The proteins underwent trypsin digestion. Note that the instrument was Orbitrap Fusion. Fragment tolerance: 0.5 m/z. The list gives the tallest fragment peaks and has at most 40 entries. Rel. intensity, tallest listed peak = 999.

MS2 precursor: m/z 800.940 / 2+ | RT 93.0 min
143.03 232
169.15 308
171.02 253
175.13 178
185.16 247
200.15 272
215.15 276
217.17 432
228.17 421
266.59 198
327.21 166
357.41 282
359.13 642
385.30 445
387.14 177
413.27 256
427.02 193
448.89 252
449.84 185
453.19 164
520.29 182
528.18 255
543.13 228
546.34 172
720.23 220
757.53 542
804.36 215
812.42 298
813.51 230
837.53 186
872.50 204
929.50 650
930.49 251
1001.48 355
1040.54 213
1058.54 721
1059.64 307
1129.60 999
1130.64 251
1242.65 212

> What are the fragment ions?
y1 = 175.13, y7 = 757.53, y8 = 872.50, y9 = 929.50, y10 = 1058.54, y11 = 1129.60, y2-H2O = 228.17, y4-NH3 = 413.27, a2 = 217.17, y3 or b3 = 359.13, b5 or y5 = 543.13, b10-H2O or y10-H2O = 1040.54, y12 or b12 = 1242.65, y9 isotope = 930.49, y10 isotope = 1059.64, y11 isotope = 1130.64

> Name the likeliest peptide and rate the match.
1. LMNLAEGDTLIAIAR, 0.98

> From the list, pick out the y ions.
y1, y7, y8, y9, y10 and y11.

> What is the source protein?
DNA gyrase subunit A (gyrA, P48354), residues 804 to 818.

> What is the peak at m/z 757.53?
The m/z 757.53 peak is y7, meaning the last 7 residues (TLIAIAR), charge 1+.